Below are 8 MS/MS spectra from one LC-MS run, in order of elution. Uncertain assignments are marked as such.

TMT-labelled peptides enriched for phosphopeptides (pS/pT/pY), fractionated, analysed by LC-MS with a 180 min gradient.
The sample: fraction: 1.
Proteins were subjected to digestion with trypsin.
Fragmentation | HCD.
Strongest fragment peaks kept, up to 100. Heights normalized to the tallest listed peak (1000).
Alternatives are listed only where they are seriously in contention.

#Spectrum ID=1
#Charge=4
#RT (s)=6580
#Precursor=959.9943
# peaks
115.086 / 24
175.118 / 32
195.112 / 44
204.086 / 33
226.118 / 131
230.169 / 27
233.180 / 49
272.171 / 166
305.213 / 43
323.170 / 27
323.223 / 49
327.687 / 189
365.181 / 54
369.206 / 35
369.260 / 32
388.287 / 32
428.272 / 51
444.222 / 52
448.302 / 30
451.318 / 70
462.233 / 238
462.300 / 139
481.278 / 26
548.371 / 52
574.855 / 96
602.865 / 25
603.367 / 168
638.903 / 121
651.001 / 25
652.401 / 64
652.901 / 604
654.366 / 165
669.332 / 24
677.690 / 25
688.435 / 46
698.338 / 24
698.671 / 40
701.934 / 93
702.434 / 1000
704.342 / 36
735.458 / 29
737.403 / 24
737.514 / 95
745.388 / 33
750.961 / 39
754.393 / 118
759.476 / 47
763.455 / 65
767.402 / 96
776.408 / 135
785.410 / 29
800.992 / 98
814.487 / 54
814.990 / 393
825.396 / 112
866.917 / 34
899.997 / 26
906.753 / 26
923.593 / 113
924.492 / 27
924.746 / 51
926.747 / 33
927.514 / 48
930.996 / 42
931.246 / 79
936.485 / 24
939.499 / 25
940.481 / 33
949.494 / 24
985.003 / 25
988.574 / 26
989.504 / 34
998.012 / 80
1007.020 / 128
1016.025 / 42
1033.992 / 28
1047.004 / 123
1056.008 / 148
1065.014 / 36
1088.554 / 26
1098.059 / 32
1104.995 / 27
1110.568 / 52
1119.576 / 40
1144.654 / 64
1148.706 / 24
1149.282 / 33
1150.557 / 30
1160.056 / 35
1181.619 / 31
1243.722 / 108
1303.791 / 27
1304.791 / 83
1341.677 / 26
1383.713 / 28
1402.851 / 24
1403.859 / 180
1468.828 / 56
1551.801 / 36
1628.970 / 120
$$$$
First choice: (+304.21)-K(+304.21)WPQGVVPQPPPST(+79.97)PATTEITTT(+79.97)PERPR
Conf.: 0.95
Calculated monoisotopic mass: 3835.9560 Da
Intensity explained: 59%
Neutral mass: 3835.948 Da
Assignments: 175.118 = y1, 272.171 = y2, 428.272 = y3, 654.366 = y5, 327.687 = y5++, 1150.557 = y9, 825.396 = y14++, 1104.995 = y19++, 737.514 = b1, 369.260 = b1++, 923.593 = b2, 462.300 = b2++, 1148.706 = b4, 574.855 = b4++, 603.367 = b5++, 1304.791 = b6, 652.901 = b6++, 1403.859 = b7, 702.434 = b7++, 750.961 = b8++, 1628.970 = b9, 814.990 = b9++, 737.403 = y6-H3PO4, 369.206 = y6-H3PO4++, 939.499 = y8-H3PO4, 1181.619 = y10-H3PO4, 1383.713 = y12-H3PO4, 1551.801 = y14-H3PO4, 776.408 = y14-H3PO4++, 866.917 = y15-H3PO4++, 1056.008 = y19-H3PO4++, 195.112 = internal PP, 226.118 = internal PQ, 323.170 = internal PQP, 481.278 = internal PQGVV, 305.213 = whole tag

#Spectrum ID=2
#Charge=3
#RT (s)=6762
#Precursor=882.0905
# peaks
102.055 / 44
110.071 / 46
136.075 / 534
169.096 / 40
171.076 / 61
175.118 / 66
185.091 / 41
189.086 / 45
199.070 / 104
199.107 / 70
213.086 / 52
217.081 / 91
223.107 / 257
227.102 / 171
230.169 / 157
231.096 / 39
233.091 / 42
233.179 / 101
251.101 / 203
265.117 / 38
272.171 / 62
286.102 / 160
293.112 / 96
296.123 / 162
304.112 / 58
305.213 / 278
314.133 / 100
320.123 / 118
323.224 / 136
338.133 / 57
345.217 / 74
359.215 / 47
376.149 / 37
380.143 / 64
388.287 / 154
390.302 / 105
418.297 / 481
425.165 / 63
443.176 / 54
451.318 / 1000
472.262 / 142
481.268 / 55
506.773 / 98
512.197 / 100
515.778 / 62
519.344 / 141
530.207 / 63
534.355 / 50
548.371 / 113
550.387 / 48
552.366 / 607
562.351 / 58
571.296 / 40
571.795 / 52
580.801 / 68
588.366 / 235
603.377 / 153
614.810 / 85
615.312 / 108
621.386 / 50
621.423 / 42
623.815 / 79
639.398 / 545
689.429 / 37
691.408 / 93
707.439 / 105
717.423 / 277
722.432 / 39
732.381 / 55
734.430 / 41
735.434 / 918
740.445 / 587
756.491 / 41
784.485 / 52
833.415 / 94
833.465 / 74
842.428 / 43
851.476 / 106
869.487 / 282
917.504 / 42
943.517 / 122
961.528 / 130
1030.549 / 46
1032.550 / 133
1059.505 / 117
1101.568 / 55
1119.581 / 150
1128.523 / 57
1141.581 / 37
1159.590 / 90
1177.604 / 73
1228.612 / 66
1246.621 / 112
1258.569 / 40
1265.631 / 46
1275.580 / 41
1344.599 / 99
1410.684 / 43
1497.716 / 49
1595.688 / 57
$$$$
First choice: (+304.21)-ITS(+79.97)FPESESYSYETSTK(+304.21)
Conf.: 0.98
Calculated monoisotopic mass: 2643.2490 Da
Intensity explained: 70%
Neutral mass: 2643.250 Da
Assignments: 451.318 = y1, 552.366 = y2, 639.398 = y3, 740.445 = y4, 869.487 = y5, 1032.550 = y6, 1119.581 = y7, 418.297 = b1, 519.344 = b2, 833.415 = b4, 1059.505 = b6, 1275.580 = b8, 534.355 = y2-H2O, 621.386 = y3-H2O, 722.432 = y4-H2O, 851.476 = y5-H2O, 1101.568 = y7-H2O, 588.366 = b3-H3PO4, 735.434 = b4-H3PO4, 961.528 = b6-H3PO4, 1128.523 = b7-H2O, 1177.604 = b8-H3PO4, 1344.599 = b9-H2O, 390.302 = a1, 171.076 = internal TS-H2O, 189.086 = internal TS, 199.070 = internal ES-H2O, 199.107 = internal PE-CO, 213.086 = internal ET-H2O, 217.081 = internal ES, 223.107 = internal SY-CO, 227.102 = internal PE, 231.096 = internal ET, 233.091 = internal SY-H2O, 251.101 = internal SY, 265.117 = internal YE-CO, 286.102 = internal SES-H2O, 293.112 = internal YE, 296.123 = internal PES-H2O, 304.112 = internal SES, 314.133 = internal PES, 320.123 = internal SYS-H2O, 338.133 = internal SYS, 380.143 = internal ESY, 443.176 = internal PESE, 530.207 = internal PESES, 102.055 = immonium E, 136.075 = immonium Y, 305.213 = whole tag

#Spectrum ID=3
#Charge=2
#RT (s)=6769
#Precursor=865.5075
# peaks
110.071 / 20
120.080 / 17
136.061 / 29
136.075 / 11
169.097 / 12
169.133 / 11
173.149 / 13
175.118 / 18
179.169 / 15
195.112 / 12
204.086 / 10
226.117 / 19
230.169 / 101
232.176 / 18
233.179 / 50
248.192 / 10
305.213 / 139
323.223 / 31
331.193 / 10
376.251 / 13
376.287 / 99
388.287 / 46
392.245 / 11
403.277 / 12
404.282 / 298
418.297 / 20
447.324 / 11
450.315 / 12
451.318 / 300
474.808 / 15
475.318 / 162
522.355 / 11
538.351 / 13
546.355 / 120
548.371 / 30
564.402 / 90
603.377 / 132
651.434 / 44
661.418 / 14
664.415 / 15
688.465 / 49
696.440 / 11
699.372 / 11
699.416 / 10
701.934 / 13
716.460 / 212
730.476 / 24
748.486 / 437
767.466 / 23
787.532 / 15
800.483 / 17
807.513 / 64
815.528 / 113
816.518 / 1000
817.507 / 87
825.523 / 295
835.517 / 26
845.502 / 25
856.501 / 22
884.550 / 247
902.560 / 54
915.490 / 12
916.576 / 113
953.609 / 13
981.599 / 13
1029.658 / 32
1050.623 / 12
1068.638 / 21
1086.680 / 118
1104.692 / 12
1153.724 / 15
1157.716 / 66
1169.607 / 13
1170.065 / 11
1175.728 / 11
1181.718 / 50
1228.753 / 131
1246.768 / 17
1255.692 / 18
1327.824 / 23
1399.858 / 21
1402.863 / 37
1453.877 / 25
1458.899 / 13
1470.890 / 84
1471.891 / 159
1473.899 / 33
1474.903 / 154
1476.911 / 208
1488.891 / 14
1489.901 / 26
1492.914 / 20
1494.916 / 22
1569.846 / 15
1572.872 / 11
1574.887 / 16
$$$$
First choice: (+304.21)-VAAGLVS(+79.97)PSLK(+304.21)
Conf.: 0.99
Calculated monoisotopic mass: 1729.0036 Da
Intensity explained: 66%
Neutral mass: 1729.000 Da
Assignments: 451.318 = y1, 564.402 = y2, 651.434 = y3, 748.486 = y4, 915.490 = y5, 1255.692 = y9, 404.282 = b1, 475.318 = b2, 546.355 = b3, 603.377 = b4, 716.460 = b5, 815.528 = b6, 730.476 = y4-H2O, 817.507 = y5-H3PO4, 916.576 = y6-H3PO4, 1029.658 = y7-H3PO4, 1086.680 = y8-H3PO4, 1157.716 = y9-H3PO4, 1228.753 = y10-H3PO4, 884.550 = b7-H3PO4, 981.599 = b8-H3PO4, 1068.638 = b9-H3PO4, 1181.718 = b10-H3PO4, 376.287 = a1, 447.324 = a2, 688.465 = a5, 787.532 = a6, 816.518 = prec-H3PO4++, 856.501 = prec-H2O++, 305.213 = whole tag

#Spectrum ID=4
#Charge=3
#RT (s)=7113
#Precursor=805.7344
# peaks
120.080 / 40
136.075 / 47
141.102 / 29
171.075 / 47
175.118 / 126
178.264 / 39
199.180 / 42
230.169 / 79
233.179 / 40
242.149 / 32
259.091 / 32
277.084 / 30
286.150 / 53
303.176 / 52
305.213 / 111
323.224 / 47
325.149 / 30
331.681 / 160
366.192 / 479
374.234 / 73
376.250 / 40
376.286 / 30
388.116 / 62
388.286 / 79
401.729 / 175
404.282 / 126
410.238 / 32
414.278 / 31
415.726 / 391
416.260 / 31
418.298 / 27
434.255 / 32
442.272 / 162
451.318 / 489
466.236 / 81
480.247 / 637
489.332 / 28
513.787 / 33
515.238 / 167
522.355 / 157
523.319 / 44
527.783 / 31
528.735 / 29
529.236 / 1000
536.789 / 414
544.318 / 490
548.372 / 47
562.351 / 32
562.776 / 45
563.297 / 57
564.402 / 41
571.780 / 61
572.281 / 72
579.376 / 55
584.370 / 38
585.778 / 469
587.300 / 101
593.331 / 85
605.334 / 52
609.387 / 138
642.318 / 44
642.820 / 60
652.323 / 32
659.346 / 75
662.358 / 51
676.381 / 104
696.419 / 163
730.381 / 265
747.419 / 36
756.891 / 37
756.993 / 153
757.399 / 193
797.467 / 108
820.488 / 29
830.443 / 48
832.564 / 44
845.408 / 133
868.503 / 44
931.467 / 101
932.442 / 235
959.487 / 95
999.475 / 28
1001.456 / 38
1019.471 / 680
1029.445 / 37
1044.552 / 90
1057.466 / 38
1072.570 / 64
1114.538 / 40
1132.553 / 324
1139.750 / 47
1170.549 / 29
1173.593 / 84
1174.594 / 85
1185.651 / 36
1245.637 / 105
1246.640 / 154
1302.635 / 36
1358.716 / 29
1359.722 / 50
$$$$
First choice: (+304.21)-HYGS(+79.97)VELLISSDADGAIQR
Conf.: 0.99
Calculated monoisotopic mass: 2414.1804 Da
Intensity explained: 63%
Neutral mass: 2414.181 Da
Assignments: 175.118 = y1, 303.176 = y2, 416.260 = y3, 544.318 = y5, 659.346 = y6, 730.381 = y7, 845.408 = y8, 932.442 = y9, 1019.471 = y10, 1132.553 = y11, 1245.637 = y12, 1358.716 = y13, 442.272 = b1, 605.334 = b2, 662.358 = b3, 331.681 = b3++, 1057.466 = b6, 529.236 = b6++, 1170.549 = b7, 585.778 = b7++, 642.318 = b8++, 286.150 = y2-NH3, 1001.456 = y10-H2O, 1114.538 = y11-H2O, 366.192 = b4-H3PO4++, 830.443 = b5-H3PO4, 415.726 = b5-H3PO4++, 959.487 = b6-H3PO4, 480.247 = b6-H3PO4++, 1072.570 = b7-H3PO4, 536.789 = b7-H3PO4++, 1185.651 = b8-H3PO4, 593.331 = b8-H3PO4++, 414.278 = a1, 242.149 = internal IQ, 136.075 = immonium Y, 305.213 = whole tag, 642.820 = b8++ isotope, 1246.640 = y12 isotope

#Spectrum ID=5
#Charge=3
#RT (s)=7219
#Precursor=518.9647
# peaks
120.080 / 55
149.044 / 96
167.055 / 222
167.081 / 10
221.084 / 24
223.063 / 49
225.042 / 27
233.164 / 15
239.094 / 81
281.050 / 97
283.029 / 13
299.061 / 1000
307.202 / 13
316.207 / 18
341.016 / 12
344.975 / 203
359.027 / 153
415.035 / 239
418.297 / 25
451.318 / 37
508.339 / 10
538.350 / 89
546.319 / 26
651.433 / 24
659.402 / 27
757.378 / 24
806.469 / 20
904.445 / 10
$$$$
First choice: (+304.21)-AS(+79.97)TIFLSK(+304.21)
Conf.: 0.55
Close rivals: (+304.21)-AST(+79.97)IFLSK(+304.21) [0.30]
Localization is not certain.
Neutral mass: 1553.872 Da
Assignments (best match): 451.318 = y1, 538.350 = y2, 651.433 = y3, 757.378 = b4, 904.445 = b5, 546.319 = b3-H3PO4, 659.402 = b4-H3PO4, 806.469 = b5-H3PO4, 120.080 = immonium F

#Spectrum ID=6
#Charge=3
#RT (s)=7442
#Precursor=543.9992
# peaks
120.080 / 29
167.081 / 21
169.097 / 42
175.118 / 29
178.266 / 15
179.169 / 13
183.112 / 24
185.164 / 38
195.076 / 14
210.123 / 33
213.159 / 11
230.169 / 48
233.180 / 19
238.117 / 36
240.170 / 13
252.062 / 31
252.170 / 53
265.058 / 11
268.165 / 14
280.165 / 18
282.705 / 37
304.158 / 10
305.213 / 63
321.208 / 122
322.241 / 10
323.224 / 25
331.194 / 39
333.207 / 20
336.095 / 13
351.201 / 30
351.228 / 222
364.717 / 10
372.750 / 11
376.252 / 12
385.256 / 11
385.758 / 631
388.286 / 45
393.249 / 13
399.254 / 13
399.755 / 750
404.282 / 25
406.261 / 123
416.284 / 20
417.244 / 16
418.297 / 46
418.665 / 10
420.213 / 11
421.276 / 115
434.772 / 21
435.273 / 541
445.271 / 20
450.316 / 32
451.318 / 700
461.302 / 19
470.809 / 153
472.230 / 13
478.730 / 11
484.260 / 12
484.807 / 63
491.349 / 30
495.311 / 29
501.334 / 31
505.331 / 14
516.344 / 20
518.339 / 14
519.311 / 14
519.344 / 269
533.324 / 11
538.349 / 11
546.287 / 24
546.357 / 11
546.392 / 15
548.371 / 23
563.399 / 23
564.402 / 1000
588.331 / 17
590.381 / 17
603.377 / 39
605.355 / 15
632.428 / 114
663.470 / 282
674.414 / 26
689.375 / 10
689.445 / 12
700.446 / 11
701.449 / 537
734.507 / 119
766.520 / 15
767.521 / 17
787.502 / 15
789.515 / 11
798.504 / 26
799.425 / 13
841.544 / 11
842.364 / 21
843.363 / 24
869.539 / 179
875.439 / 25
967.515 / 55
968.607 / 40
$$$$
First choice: (+304.21)-TIIS(+79.97)PAVLK(+304.21)
Conf.: 0.99
Calculated monoisotopic mass: 1628.9763 Da
Intensity explained: 49%
Neutral mass: 1628.976 Da
Assignments: 451.318 = y1, 564.402 = y2, 282.705 = y2++, 663.470 = y3, 734.507 = y4, 416.284 = y5++, 406.261 = b1, 519.344 = b2, 632.428 = b3, 799.425 = b4, 967.515 = b6, 546.392 = y2-H2O, 501.334 = b2-H2O, 701.449 = b4-H3PO4, 798.504 = b5-H3PO4, 869.539 = b6-H3PO4, 968.607 = b7-H3PO4, 491.349 = a2, 169.097 = internal PA, 185.164 = internal VL-CO, 213.159 = internal VL, 265.058 = internal S(+79.97)P, 268.165 = internal PAV, 336.095 = internal S(+79.97)PA, 305.213 = whole tag

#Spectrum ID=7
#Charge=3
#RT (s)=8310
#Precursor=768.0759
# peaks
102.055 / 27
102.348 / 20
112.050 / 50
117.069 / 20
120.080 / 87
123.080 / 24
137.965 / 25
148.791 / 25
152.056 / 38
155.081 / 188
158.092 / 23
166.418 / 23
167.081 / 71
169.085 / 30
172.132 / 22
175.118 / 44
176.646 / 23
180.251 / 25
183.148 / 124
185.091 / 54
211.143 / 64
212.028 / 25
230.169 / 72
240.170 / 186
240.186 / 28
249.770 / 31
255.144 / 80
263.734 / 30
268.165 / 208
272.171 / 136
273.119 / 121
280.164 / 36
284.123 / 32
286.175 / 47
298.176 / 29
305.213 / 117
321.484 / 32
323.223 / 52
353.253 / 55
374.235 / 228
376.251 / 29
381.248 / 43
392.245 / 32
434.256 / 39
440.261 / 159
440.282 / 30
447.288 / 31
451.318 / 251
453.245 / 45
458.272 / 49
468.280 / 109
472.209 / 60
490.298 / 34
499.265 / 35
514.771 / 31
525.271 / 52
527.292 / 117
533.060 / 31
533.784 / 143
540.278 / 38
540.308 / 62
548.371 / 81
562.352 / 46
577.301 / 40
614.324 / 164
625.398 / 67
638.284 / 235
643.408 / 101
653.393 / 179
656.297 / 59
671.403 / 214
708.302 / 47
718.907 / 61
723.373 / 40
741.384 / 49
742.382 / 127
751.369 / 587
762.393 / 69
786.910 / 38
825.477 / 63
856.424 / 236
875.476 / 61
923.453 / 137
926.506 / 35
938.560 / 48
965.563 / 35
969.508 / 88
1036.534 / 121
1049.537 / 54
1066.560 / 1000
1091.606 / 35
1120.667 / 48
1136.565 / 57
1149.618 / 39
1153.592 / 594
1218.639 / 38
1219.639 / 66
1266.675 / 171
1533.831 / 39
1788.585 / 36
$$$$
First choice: (+304.21)-S(+79.97)PSLPGLLSPLNQSSPAPR
Conf.: 0.99
Calculated monoisotopic mass: 2301.2055 Da
Intensity explained: 67%
Neutral mass: 2301.206 Da
Assignments: 175.118 = y1, 272.171 = y2, 440.261 = y4, 527.292 = y5, 614.324 = y6, 742.382 = y7, 856.424 = y8, 969.508 = y9, 1066.560 = y10, 533.784 = y10++, 1153.592 = y11, 577.301 = y11++, 1266.675 = y12, 1533.831 = y15, 472.209 = b1, 656.297 = b3, 923.453 = b6, 1036.534 = b7, 1149.618 = b8, 158.092 = y1-NH3, 255.144 = y2-NH3, 1049.537 = y10-NH3, 525.271 = y10-NH3++, 1136.565 = y11-NH3, 638.284 = b3-H2O, 671.403 = b4-H3PO4, 751.369 = b4-H2O, 825.477 = b6-H3PO4, 938.560 = b7-H3PO4, 1218.639 = b9-H2O, 762.393 = prec-NH3+++, 155.081 = internal PG, 167.081 = internal PS-H2O, 183.148 = internal LP-CO, 185.091 = internal PS, 211.143 = internal LP, 268.165 = internal LPG, 280.164 = internal PSL-H2O, 298.176 = internal PSL, 381.248 = internal LPGL, 453.245 = internal PLNQ, 468.280 = internal PGLLS, 540.278 = internal PLNQS, 305.213 = whole tag

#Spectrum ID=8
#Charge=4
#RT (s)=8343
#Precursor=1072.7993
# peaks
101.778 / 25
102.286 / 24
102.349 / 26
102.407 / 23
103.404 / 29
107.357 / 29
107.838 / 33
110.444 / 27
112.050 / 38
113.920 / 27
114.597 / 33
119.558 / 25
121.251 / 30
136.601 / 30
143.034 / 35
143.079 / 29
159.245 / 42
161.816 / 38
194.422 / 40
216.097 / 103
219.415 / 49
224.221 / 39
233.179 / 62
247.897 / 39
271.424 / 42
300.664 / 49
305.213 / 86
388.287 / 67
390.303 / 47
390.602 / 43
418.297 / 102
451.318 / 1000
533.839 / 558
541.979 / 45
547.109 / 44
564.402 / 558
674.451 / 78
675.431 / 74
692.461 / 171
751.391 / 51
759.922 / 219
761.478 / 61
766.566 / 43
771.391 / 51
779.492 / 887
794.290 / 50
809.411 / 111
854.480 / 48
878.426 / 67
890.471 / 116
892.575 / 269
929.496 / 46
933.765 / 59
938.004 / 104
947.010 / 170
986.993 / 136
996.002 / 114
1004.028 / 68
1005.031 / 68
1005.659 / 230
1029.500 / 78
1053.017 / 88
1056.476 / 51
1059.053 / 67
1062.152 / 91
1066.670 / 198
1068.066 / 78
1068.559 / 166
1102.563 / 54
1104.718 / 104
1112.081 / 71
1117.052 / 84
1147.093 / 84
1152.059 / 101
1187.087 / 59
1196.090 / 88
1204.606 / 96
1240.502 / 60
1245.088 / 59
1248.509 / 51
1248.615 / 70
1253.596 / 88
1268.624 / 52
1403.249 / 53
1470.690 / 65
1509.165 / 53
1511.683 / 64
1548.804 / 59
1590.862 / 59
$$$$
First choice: (+304.21)-LESK(+304.21)PS(+79.97)NGDSSSINQSADSGGTDNFVLISQLK(+304.21)
Conf.: 0.90
Calculated monoisotopic mass: 4287.1729 Da
Intensity explained: 70%
Neutral mass: 4287.168 Da
Assignments: 451.318 = y1, 564.402 = y2, 692.461 = y3, 779.492 = y4, 892.575 = y5, 1005.659 = y6, 1104.718 = y7, 418.297 = b1, 1066.670 = b4, 533.839 = b4++, 751.391 = b8++, 996.002 = b13++, 1053.017 = b14++, 1117.052 = b15++, 1196.090 = b17++, 1253.596 = b18++, 674.451 = y3-H2O, 675.431 = y3-NH3, 761.478 = y4-H2O, 759.922 = b9-H3PO4++, 890.471 = b12-H3PO4++, 947.010 = b13-H3PO4++, 986.993 = b13-H2O++, 1004.028 = b14-H3PO4++, 1068.066 = b15-H3PO4++, 1152.059 = b16-NH3++, 1147.093 = b17-H3PO4++, 1187.087 = b17-H2O++, 1204.606 = b18-H3PO4++, 1245.088 = b18-NH3++, 390.303 = a1, 216.097 = internal QS, 305.213 = whole tag, 1068.559 = b15-H3PO4++ isotope